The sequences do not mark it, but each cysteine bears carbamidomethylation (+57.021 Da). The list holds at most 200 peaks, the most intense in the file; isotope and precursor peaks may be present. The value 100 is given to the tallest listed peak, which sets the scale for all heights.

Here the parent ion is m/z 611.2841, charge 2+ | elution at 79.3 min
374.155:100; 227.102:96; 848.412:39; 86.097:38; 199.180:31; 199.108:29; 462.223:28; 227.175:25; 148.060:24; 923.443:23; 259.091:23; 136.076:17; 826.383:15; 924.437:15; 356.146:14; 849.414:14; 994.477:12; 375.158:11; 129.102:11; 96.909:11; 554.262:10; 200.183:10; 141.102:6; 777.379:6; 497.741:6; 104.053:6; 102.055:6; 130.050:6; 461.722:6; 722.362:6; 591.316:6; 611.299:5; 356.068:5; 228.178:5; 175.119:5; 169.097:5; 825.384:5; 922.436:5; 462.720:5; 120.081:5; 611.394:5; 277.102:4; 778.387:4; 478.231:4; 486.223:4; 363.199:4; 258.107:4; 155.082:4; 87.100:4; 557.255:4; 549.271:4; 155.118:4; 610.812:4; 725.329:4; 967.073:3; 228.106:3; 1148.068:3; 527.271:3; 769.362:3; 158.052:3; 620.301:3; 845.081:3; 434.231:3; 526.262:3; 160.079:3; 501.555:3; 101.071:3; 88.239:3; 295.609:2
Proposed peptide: KYADIDAAPEE
Match probability: 99%
Could also be: none found
Chemical formula: C53H80N12O21
Calculated monoisotopic mass: 1220.5561 Da
Precursor error: -2.0 ppm
Explained intensity: 41%
Peak annotations:
  86.097 imm L/I
  87.100 imm L/I 13C
  102.055 imm E
  130.050 y1-H2O
  136.076 imm Y
  148.060 y1
  258.107 int. DAA
  259.091 y2-H2O
  277.102 y2
  356.146 y3-H2O
  363.199 b3
  374.155 y3
  375.158 y3 13C
  478.231 b4
  591.316 b5
  777.379 b7
  778.387 b7 13C
  848.412 b8
  849.414 b8 13C

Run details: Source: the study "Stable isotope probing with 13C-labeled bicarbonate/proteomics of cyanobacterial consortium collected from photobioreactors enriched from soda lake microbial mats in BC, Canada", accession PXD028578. The proteins were cleaved with trypsin. Acquisition details: instrument Q Exactive, fragmentation HCD.